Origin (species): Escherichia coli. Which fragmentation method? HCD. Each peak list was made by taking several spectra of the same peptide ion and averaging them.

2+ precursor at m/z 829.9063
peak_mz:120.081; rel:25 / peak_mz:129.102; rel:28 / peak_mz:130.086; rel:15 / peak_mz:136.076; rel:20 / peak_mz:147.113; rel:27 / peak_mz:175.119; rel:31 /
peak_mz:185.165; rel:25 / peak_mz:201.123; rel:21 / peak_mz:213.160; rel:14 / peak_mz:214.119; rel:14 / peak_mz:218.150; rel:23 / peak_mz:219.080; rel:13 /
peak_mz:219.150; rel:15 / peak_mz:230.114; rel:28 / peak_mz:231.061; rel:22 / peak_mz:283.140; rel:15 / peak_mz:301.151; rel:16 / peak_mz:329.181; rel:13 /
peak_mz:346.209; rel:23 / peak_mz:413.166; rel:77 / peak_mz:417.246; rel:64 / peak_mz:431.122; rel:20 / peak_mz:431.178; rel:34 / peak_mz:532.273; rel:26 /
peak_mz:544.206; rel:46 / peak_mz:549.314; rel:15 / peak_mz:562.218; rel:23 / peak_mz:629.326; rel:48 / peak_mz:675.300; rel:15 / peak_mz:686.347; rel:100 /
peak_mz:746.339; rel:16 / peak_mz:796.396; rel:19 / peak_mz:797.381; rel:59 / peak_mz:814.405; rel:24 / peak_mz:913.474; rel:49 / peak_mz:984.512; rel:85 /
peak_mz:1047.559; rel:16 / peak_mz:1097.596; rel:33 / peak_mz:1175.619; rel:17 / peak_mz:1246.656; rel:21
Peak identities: 147.113 is y1; 218.150 is y2; 346.209 is y3; 417.246 is y4; 532.273 is y5; 629.326 is y6; 686.347 is y7; 814.405 is y8; 913.474 is y9; 984.512 is y10; 1097.596 is y11; 231.061 is b2; 431.178 is b4; 562.218 is b5; 675.300 is b6; 746.339 is b7; 129.102 is y1-H2O; 130.086 is y1-NH3; 201.123 is y2-NH3; 329.181 is y3-NH3; 797.381 is y8-NH3; 413.166 is b4-H2O; 544.206 is b5-H2O; 219.080 is int(SM); 283.140 is int(QGP)
Top hit: DDLSMIAVQGPN(deam)AQAK - 99%
Modified residues: deamidation on N12 | Chemical formula: C69H115N19O26S | Monoisotopic mass: 1657.7981 Da | Explained intensity: 75% | Species: Escherichia coli | Order not fixed by the main ion series: L3-S4